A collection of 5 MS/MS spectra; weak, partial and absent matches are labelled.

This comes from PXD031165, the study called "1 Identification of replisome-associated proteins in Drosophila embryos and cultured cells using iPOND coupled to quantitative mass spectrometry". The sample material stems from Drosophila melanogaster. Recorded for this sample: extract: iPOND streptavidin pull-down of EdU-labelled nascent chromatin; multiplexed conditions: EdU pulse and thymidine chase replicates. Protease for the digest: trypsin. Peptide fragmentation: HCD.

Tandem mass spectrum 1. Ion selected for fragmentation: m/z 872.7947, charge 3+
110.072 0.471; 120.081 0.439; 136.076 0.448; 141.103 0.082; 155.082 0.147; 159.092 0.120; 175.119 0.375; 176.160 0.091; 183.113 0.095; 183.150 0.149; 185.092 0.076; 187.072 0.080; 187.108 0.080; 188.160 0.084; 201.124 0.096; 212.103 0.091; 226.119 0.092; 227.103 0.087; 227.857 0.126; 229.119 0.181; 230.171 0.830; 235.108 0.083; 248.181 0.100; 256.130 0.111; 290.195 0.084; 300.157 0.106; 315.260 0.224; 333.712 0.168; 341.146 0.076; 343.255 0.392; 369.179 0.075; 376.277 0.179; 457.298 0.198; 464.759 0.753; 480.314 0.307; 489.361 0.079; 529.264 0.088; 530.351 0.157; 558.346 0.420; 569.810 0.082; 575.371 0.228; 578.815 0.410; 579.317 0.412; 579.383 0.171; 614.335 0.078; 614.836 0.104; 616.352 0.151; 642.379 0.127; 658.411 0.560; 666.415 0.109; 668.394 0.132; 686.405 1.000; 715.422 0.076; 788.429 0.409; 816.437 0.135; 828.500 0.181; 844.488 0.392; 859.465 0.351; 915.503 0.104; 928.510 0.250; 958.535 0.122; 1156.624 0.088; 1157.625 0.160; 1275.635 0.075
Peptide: [TMT6plex]-IHVSFDIDALDSNVAPSTGTAVR isolated at M+2
ID confidence: 0.98
Peak labels:
110.072 0.471 <imm. H>; 120.081 0.439 <imm. F>; 136.076 0.448 <?>; 141.103 0.082 <?>; 155.082 0.147 <?>; 159.092 0.120 <?>; 175.119 0.375 <y1>; 176.160 0.091 <?>; 183.113 0.095 <?>; 183.150 0.149 <?>; 185.092 0.076 <?>; 187.072 0.080 <?>; 187.108 0.080 <?>; 188.160 0.084 <?>; 201.124 0.096 <?>; 212.103 0.091 <?>; 226.119 0.092 <?>; 227.103 0.087 <?>; 227.857 0.126 <?>; 229.119 0.181 <?>; 230.171 0.830 <intact tag>; 235.108 0.083 <?>; 248.181 0.100 <?>; 256.130 0.111 <internal APS>; 290.195 0.084 <b3++>; 300.157 0.106 <internal IDA>; 315.260 0.224 <a1>; 333.712 0.168 <b4++>; 341.146 0.076 <?>; 343.255 0.392 <b1>; 369.179 0.075 <?>; 376.277 0.179 <?>; 457.298 0.198 <?>; 464.759 0.753 <b6++>; 480.314 0.307 <b2>; 489.361 0.079 <?>; 529.264 0.088 <?>; 530.351 0.157 <?>; 558.346 0.420 <?>; 569.810 0.082 <b8-H2O++>; 575.371 0.228 <?>; 578.815 0.410 <b8++>; 579.317 0.412 <b8++ iso1>; 579.383 0.171 <b3>; 614.335 0.078 <b9++>; 614.836 0.104 <b9++ iso1>; 616.352 0.151 <?>; 642.379 0.127 <?>; 658.411 0.560 <?>; 666.415 0.109 <b4>; 668.394 0.132 <?>; 686.405 1.000 <?>; 715.422 0.076 <?>; 788.429 0.409 <y8>; 816.437 0.135 <?>; 828.500 0.181 <?>; 844.488 0.392 <?>; 859.465 0.351 <y9>; 915.503 0.104 <?>; 928.510 0.250 <b6>; 958.535 0.122 <y10>; 1156.624 0.088 <b8>; 1157.625 0.160 <b8 iso1>; 1275.635 0.075 <?>

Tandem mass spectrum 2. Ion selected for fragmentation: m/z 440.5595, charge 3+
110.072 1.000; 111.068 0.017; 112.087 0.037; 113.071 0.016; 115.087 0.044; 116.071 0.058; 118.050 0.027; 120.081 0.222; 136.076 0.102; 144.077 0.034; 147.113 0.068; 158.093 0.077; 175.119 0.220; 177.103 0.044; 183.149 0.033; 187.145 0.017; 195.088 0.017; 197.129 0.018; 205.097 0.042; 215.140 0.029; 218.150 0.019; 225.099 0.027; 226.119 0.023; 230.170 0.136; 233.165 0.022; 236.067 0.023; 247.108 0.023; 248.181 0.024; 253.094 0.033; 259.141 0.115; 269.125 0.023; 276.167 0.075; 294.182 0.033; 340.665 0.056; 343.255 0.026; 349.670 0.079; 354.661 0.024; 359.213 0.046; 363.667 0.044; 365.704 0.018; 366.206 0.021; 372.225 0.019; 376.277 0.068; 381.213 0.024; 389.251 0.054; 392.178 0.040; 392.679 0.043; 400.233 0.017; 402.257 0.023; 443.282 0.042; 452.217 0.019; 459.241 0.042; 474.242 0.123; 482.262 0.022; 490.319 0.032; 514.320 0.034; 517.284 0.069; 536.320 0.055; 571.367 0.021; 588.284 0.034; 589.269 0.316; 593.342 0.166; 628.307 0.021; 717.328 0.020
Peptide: [TMT6plex]-EDDHGFITR isolated at M+1
ID confidence: 0.99
Peak labels:
110.072 1.000 <imm. H>; 111.068 0.017 <?>; 112.087 0.037 <imm. R-NH3>; 113.071 0.016 <?>; 115.087 0.044 <?>; 116.071 0.058 <?>; 118.050 0.027 <?>; 120.081 0.222 <imm. F>; 136.076 0.102 <?>; 144.077 0.034 <?>; 147.113 0.068 <?>; 158.093 0.077 <y1-NH3>; 175.119 0.220 <y1>; 177.103 0.044 <internal GF-CO>; 183.149 0.033 <?>; 187.145 0.017 <internal IT-CO>; 195.088 0.017 <internal HG>; 197.129 0.018 <internal IT-H2O>; 205.097 0.042 <internal GF>; 215.140 0.029 <internal IT>; 218.150 0.019 <?>; 225.099 0.027 <internal DH-CO>; 226.119 0.023 <?>; 230.170 0.136 <intact tag>; 233.165 0.022 <?>; 236.067 0.023 <?>; 247.108 0.023 <?>; 248.181 0.024 <?>; 253.094 0.033 <internal DH>; 259.141 0.115 <y2-NH3>; 269.125 0.023 <?>; 276.167 0.075 <y2>; 294.182 0.033 <?>; 340.665 0.056 <?>; 343.255 0.026 <?>; 349.670 0.079 <?>; 354.661 0.024 <b4-H2O++>; 359.213 0.046 <b1>; 363.667 0.044 <b4++>; 365.704 0.018 <y6++>; 366.206 0.021 <y6++ iso1>; 372.225 0.019 <y3-NH3>; 376.277 0.068 <?>; 381.213 0.024 <?>; 389.251 0.054 <y3>; 392.178 0.040 <b5++>; 392.679 0.043 <b5++ iso1>; 400.233 0.017 <?>; 402.257 0.023 <?>; 443.282 0.042 <?>; 452.217 0.019 <?>; 459.241 0.042 <?>; 474.242 0.123 <b2>; 482.262 0.022 <?>; 490.319 0.032 <?>; 514.320 0.034 <?>; 517.284 0.069 <?>; 536.320 0.055 <y4>; 571.367 0.021 <?>; 588.284 0.034 <?>; 589.269 0.316 <b3>; 593.342 0.166 <y5>; 628.307 0.021 <?>; 717.328 0.020 <?>

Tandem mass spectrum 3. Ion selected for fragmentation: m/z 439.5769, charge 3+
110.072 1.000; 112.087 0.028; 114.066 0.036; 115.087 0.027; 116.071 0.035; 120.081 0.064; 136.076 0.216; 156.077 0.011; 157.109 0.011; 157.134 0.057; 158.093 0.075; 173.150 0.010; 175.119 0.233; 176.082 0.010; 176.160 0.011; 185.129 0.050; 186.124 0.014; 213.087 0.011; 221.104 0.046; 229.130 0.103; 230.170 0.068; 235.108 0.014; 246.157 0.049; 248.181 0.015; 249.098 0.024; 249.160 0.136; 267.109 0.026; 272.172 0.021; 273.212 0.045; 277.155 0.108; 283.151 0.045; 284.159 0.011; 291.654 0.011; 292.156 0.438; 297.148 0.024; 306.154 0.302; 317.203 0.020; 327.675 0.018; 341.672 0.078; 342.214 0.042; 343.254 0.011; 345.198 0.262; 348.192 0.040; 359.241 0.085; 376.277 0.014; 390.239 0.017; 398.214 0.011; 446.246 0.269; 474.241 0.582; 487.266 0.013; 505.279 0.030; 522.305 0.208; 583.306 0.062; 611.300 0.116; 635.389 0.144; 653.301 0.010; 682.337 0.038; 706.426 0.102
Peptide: [TMT6plex]-DEHALYLAR
ID confidence: 0.99
Peak labels:
110.072 1.000 <imm. H>; 112.087 0.028 <imm. R-NH3>; 114.066 0.036 <?>; 115.087 0.027 <?>; 116.071 0.035 <?>; 120.081 0.064 <?>; 136.076 0.216 <imm. Y>; 156.077 0.011 <?>; 157.109 0.011 <y1-H2O>; 157.134 0.057 <internal AL-CO>; 158.093 0.075 <y1-NH3>; 173.150 0.010 <?>; 175.119 0.233 <y1>; 176.082 0.010 <?>; 176.160 0.011 <?>; 185.129 0.050 <internal AL>; 186.124 0.014 <?>; 213.087 0.011 <?>; 221.104 0.046 <?>; 229.130 0.103 <y2-NH3>; 230.170 0.068 <intact tag>; 235.108 0.014 <?>; 246.157 0.049 <y2>; 248.181 0.015 <?>; 249.098 0.024 <internal EH-H2O>; 249.160 0.136 <internal LY-CO>; 267.109 0.026 <internal EH>; 272.172 0.021 <?>; 273.212 0.045 <?>; 277.155 0.108 <internal LY>; 283.151 0.045 <?>; 284.159 0.011 <?>; 291.654 0.011 <?>; 292.156 0.438 <?>; 297.148 0.024 <b3-H2O++>; 306.154 0.302 <b3++>; 317.203 0.020 <a1>; 327.675 0.018 <?>; 341.672 0.078 <b4++>; 342.214 0.042 <y3-NH3>; 343.254 0.011 <?>; 345.198 0.262 <b1>; 348.192 0.040 <internal ALY>; 359.241 0.085 <y3>; 376.277 0.014 <?>; 390.239 0.017 <internal LYL>; 398.214 0.011 <b5++>; 446.246 0.269 <a2>; 474.241 0.582 <b2>; 487.266 0.013 <?>; 505.279 0.030 <y4-NH3>; 522.305 0.208 <y4>; 583.306 0.062 <a3>; 611.300 0.116 <b3>; 635.389 0.144 <y5>; 653.301 0.010 <?>; 682.337 0.038 <b4>; 706.426 0.102 <y6>

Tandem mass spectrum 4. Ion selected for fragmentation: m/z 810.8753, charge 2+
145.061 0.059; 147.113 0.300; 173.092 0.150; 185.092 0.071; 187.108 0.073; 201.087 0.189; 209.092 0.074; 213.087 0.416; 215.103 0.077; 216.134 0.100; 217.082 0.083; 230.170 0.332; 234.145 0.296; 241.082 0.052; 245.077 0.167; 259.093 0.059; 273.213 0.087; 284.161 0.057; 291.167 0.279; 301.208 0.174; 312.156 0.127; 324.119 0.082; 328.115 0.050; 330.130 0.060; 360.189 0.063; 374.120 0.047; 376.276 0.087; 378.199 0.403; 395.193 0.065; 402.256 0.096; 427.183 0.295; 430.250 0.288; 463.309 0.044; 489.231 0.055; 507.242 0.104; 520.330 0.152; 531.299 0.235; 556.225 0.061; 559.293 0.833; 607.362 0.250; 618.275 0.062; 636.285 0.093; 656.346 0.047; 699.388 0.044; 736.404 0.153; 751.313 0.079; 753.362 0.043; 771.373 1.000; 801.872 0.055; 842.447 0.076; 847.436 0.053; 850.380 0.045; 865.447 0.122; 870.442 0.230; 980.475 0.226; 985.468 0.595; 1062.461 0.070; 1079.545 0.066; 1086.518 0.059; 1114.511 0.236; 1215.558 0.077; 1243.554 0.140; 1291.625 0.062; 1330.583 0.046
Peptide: AEEPDVDEESGSK[TMT6plex]
ID confidence: 0.99
Peak labels:
145.061 0.059 <?>; 147.113 0.300 <?>; 173.092 0.150 <a2>; 185.092 0.071 <?>; 187.108 0.073 <?>; 201.087 0.189 <b2>; 209.092 0.074 <?>; 213.087 0.416 <?>; 215.103 0.077 <?>; 216.134 0.100 <?>; 217.082 0.083 <?>; 230.170 0.332 <intact tag>; 234.145 0.296 <?>; 241.082 0.052 <?>; 245.077 0.167 <?>; 259.093 0.059 <?>; 273.213 0.087 <?>; 284.161 0.057 <?>; 291.167 0.279 <?>; 301.208 0.174 <?>; 312.156 0.127 <?>; 324.119 0.082 <?>; 328.115 0.050 <?>; 330.130 0.060 <b3>; 360.189 0.063 <?>; 374.120 0.047 <?>; 376.276 0.087 <y1>; 378.199 0.403 <?>; 395.193 0.065 <?>; 402.256 0.096 <?>; 427.183 0.295 <b4>; 430.250 0.288 <?>; 463.309 0.044 <y2>; 489.231 0.055 <?>; 507.242 0.104 <?>; 520.330 0.152 <y3>; 531.299 0.235 <?>; 556.225 0.061 <?>; 559.293 0.833 <?>; 607.362 0.250 <y4>; 618.275 0.062 <?>; 636.285 0.093 <?>; 656.346 0.047 <?>; 699.388 0.044 <?>; 736.404 0.153 <y5>; 751.313 0.079 <?>; 753.362 0.043 <?>; 771.373 1.000 <?>; 801.872 0.055 <prec-H2O++>; 842.447 0.076 <?>; 847.436 0.053 <y6-H2O>; 850.380 0.045 <?>; 865.447 0.122 <y6>; 870.442 0.230 <?>; 980.475 0.226 <y7>; 985.468 0.595 <?>; 1062.461 0.070 <?>; 1079.545 0.066 <y8>; 1086.518 0.059 <?>; 1114.511 0.236 <?>; 1215.558 0.077 <?>; 1243.554 0.140 <?>; 1291.625 0.062 <y10>; 1330.583 0.046 <?>

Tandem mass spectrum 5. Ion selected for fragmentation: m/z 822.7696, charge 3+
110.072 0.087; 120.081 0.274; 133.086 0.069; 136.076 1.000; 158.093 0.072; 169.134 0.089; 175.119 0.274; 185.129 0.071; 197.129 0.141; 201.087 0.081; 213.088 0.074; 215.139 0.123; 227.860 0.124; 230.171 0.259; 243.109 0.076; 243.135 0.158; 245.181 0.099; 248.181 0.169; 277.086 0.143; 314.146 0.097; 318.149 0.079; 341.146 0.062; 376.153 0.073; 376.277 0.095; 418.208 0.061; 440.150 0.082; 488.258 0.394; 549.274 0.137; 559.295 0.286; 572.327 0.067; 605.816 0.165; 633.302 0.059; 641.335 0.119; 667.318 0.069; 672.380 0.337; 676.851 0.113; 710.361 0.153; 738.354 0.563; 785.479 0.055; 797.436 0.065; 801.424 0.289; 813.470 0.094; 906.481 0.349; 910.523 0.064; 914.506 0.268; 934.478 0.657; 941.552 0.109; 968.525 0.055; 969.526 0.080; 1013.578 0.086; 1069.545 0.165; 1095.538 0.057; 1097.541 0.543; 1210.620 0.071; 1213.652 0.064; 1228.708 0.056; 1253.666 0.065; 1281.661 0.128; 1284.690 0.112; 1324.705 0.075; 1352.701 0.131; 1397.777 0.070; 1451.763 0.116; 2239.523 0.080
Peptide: [TMT6plex]-YRYVASGPSAAHTILINMDR isolated at M+2
ID confidence: 0.35
Competing matches: something else, probability 0.65
Peak labels:
110.072 0.087 <imm. H>; 120.081 0.274 <?>; 133.086 0.069 <?>; 136.076 1.000 <imm. Y>; 158.093 0.072 <y1-NH3>; 169.134 0.089 <?>; 175.119 0.274 <y1>; 185.129 0.071 <?>; 197.129 0.141 <?>; 201.087 0.081 <?>; 213.088 0.074 <?>; 215.139 0.123 <?>; 227.860 0.124 <?>; 230.171 0.259 <?>; 243.109 0.076 <?>; 243.135 0.158 <?>; 245.181 0.099 <?>; 248.181 0.169 <?>; 277.086 0.143 <?>; 314.146 0.097 <?>; 318.149 0.079 <?>; 341.146 0.062 <?>; 376.153 0.073 <?>; 376.277 0.095 <?>; 418.208 0.061 <?>; 440.150 0.082 <?>; 488.258 0.394 <y8++>; 549.274 0.137 <?>; 559.295 0.286 <?>; 572.327 0.067 <?>; 605.816 0.165 <b9++>; 633.302 0.059 <?>; 641.335 0.119 <b10++>; 667.318 0.069 <?>; 672.380 0.337 <?>; 676.851 0.113 <b11++>; 710.361 0.153 <?>; 738.354 0.563 <?>; 785.479 0.055 <?>; 797.436 0.065 <?>; 801.424 0.289 <?>; 813.470 0.094 <?>; 906.481 0.349 <?>; 910.523 0.064 <?>; 914.506 0.268 <?>; 934.478 0.657 <?>; 941.552 0.109 <?>; 968.525 0.055 <?>; 969.526 0.080 <b6>; 1013.578 0.086 <?>; 1069.545 0.165 <?>; 1095.538 0.057 <y9-NH3>; 1097.541 0.543 <?>; 1210.620 0.071 <b9>; 1213.652 0.064 <?>; 1228.708 0.056 <?>; 1253.666 0.065 <a10>; 1281.661 0.128 <b10>; 1284.690 0.112 <?>; 1324.705 0.075 <a11>; 1352.701 0.131 <b11>; 1397.777 0.070 <?>; 1451.763 0.116 <?>; 2239.523 0.080 <?>